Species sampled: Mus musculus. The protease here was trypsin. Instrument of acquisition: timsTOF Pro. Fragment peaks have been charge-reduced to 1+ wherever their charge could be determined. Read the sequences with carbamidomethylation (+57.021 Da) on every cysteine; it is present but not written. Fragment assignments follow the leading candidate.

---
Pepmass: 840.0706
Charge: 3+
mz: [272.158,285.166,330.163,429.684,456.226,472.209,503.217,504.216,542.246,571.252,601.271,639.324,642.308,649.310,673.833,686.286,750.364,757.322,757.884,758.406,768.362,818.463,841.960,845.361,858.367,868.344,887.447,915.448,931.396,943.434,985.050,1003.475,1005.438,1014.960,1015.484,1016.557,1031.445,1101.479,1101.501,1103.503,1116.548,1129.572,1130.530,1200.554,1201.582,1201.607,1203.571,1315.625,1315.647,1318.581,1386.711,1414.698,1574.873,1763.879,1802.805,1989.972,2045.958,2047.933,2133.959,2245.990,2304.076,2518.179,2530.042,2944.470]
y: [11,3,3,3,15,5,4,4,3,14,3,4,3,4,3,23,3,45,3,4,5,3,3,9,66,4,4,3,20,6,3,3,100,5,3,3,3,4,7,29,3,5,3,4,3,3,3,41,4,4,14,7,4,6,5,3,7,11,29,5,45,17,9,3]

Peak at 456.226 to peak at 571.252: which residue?
The gap is 115.026, which matches aspartate (D), residue mass 115.027.

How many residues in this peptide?
It contains 23 residues.

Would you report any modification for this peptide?
Yep: deamidation on N18.

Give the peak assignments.
1005.44 = y(9), 858.37 = y(8), 2304.08 = y(21), 757.32 = y(7), 1315.63 = b(12), 2133.96 = y(19), 686.29 = y(6), 2518.18 = prec, 456.23 = y(4), 571.25 = y(5), 272.16 = b(3), 2045.96 = b(19)-NH3, 1414.70 = b(13), 1014.96 = y(18)-H2O++, 1802.81 = y(16), 1129.57 = b(10), 1318.58 = y(12), 1200.55 = y(22)-NH3++, 649.31 = b(12)-H2O++, 503.22 = y(9)++, 1203.57 = y(11), 429.68 = y(8)++

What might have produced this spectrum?
1) TLGISPFHEFADVVFTAN(+0.98)DSGHR (confidence 99%)

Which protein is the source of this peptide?
Transthyretin (Ttr, P07309), residues 101 to 123.

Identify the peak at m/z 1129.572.
The signal at m/z 1129.572 is annotated b(10): the first 10 residues (TLGISPFHEF), charge 1+.

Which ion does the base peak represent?
It is y(9) at m/z 1005.438: the last 9 residues (FTANDSGHR), charge 1+.

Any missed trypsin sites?
No.